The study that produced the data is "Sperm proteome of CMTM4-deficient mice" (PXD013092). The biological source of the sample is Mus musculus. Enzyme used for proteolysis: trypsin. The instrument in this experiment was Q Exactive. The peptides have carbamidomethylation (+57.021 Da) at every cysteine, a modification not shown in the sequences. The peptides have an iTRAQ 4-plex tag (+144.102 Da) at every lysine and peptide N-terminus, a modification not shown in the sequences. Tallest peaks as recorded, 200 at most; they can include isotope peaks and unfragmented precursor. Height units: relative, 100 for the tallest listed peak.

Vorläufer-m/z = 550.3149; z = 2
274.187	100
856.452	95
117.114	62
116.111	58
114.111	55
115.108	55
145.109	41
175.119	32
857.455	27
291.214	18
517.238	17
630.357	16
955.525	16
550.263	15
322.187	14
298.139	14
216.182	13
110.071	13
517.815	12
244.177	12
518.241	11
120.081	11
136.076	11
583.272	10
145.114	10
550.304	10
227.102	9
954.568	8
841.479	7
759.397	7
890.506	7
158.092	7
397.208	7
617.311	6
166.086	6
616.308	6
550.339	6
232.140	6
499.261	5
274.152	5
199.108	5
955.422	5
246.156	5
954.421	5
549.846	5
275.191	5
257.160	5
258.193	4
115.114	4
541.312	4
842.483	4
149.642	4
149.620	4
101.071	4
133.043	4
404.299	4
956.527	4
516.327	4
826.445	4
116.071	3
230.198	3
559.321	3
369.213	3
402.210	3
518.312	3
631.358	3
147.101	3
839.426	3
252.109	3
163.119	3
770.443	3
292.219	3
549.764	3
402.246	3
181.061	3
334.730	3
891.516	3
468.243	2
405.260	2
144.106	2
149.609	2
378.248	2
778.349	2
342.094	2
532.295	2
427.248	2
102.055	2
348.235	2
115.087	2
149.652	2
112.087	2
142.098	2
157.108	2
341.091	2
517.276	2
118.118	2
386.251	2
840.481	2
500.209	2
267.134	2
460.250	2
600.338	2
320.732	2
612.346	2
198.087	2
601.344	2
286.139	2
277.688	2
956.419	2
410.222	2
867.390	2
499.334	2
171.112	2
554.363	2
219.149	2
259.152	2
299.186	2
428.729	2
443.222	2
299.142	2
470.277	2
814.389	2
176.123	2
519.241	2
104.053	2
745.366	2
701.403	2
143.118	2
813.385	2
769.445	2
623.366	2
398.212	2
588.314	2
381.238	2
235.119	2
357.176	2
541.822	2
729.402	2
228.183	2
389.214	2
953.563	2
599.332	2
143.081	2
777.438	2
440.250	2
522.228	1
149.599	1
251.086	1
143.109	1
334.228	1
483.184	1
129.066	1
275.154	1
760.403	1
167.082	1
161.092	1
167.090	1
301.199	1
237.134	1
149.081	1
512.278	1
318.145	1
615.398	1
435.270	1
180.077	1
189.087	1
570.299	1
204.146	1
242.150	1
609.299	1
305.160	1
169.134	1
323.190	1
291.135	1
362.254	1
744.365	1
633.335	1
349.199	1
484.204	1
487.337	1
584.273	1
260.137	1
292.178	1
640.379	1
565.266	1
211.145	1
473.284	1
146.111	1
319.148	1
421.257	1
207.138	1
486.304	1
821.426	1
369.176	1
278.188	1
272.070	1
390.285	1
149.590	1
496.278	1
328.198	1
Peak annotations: y1 (175.12), y2 (274.19), y3 (389.21), y4 (460.25), y5 (559.32), y6 (630.36), y7 (759.40), y8 (856.45), y8++ (428.73), b1 (244.18), b3 (470.28), b4 (541.31), b5 (640.38), b7 (826.45), y1-H2O (157.11), y1-NH3 (158.09), y2-NH3 (257.16), y4-NH3 (443.22), y6-H2O (612.35), y8-NH3 (839.43), a1 (216.18), internal AV-CO (143.12), internal AV (171.11), internal PE-CO (199.11), internal PE (227.10), internal AVA (242.15), internal VAD (286.14), internal PEA (298.14), internal AVAD (357.18), internal PEAV (397.21), internal PEAVA (468.24), internal PEAVAD (583.27), imm. E (102.06), imm. R-NH3 (112.09), tag ion (145.11), reporter (114.11), reporter (115.11), reporter (115.11), reporter (116.11), reporter (117.11), reporter isotope (118.12), tag ion isotope (146.11), y1 isotope (176.12), y2 isotope (275.19), internal PEA isotope (299.14), internal PEAV isotope (398.21), internal PEAVAD isotope (584.27), y6 isotope (631.36), y7 isotope (760.40), y8 isotope (857.46)
Putative peptide: VPEAVADVR, 99%
Mods: only the fixed ones; Chemical formula: C45[13C]3H82N13[15N]O15; Mass error: -0.2 ppm; Source protein: Adrenodoxin, mitochondrial (Fdx1, P46656); Location: 171-179; Organism: Mus musculus